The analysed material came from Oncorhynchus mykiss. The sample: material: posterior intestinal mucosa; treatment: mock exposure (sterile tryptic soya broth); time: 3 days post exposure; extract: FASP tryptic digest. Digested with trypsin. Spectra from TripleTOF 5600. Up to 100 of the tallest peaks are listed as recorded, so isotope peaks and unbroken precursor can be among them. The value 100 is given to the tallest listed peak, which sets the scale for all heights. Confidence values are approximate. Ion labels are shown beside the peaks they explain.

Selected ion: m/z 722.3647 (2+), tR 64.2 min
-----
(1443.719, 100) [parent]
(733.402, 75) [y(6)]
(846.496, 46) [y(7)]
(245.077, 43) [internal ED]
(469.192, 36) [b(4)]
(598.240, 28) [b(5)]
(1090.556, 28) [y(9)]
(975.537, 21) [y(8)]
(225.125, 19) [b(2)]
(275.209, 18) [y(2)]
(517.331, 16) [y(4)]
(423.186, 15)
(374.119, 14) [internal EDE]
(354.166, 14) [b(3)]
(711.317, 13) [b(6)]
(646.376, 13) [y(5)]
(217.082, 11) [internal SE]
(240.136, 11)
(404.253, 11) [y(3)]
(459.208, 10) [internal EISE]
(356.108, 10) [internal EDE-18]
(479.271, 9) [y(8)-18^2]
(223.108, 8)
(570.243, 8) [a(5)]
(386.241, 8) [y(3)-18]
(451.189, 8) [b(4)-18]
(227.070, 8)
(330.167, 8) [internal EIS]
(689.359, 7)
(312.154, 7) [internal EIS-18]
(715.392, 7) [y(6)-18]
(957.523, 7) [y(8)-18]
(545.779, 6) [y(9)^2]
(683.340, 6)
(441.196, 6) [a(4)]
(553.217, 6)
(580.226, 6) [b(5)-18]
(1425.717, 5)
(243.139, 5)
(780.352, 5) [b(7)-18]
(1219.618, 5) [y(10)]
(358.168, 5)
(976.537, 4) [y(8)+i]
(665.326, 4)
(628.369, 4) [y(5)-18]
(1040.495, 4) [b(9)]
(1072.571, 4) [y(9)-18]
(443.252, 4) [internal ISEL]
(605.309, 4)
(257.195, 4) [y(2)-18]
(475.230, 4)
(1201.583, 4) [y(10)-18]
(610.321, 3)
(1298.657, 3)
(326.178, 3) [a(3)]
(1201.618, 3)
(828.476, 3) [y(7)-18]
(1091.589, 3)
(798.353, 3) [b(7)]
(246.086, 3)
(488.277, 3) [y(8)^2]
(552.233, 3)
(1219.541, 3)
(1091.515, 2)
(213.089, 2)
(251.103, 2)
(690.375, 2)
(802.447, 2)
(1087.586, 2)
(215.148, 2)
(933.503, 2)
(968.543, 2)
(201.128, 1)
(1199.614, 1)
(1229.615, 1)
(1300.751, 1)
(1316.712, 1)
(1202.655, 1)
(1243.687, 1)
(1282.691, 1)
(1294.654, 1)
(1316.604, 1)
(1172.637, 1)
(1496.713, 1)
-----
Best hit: [-17.0265]-QLEDEISELEKK [0.99]
PTMs: cyclisation to pyroglutamate on the N-terminus
Elemental formula: C62H102N14O25
Monoisotopic mass: 1442.7141 Da
Precursor mass error: +0.5 ppm
Intensity explained: 82%
Bonds covered: 9 of 11
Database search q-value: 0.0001
Residues the ladder does not order: Q1-L2